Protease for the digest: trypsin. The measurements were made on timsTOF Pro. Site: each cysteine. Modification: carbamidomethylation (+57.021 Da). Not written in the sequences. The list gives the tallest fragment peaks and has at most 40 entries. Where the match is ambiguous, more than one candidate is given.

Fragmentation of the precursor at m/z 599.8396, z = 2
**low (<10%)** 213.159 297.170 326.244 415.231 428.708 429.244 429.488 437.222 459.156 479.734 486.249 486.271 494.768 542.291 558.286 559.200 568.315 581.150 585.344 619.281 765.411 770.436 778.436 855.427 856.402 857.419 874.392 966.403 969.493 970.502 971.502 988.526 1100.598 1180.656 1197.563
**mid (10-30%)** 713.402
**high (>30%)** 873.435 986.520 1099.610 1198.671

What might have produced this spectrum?
VLICQRPQGK (99%)

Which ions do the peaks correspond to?
m/z 429.244: y4
m/z 585.344: y5 +R
m/z 713.402: y6 +Q
m/z 873.435: y7 +C
m/z 437.222: y7++
m/z 986.520: y8 +I
m/z 1099.610: y9 +L
m/z 213.159: b2 +VL
m/z 326.244: b3 +I
m/z 486.271: b4 +C
m/z 770.436: b6 +QR
m/z 568.315: y5-NH3
m/z 856.402: y7-NH3
m/z 428.708: y7-NH3++
m/z 969.493: y8-NH3
m/z 1198.671: parent
m/z 970.502: y8-NH3 M+1

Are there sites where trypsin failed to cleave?
None present.